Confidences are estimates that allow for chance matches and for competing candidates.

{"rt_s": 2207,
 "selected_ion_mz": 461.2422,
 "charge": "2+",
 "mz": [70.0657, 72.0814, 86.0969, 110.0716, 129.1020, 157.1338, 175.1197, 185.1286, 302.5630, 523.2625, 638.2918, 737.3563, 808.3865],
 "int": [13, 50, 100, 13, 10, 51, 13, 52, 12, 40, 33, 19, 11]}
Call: LAVDYGAGR (0.99)
Elemental formula: C40H64N12O13
Calculated monoisotopic mass: 920.4716 Da
Bond coverage: 5 of 8
Measured neutral mass: 920.470 Da
Order not shown by the fragments: Y5-G8
Ions assigned:
72.0814	imm(V)
86.0969	imm(L/I)
157.1338	a2
175.1197	y1
185.1286	b2
523.2625	y5
638.2918	y6
737.3563	y7
808.3865	y8

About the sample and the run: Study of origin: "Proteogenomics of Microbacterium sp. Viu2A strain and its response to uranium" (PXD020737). Organism: Microbacterium sp. The digest was prepared with trypsin. Which instrument? Q Exactive HF.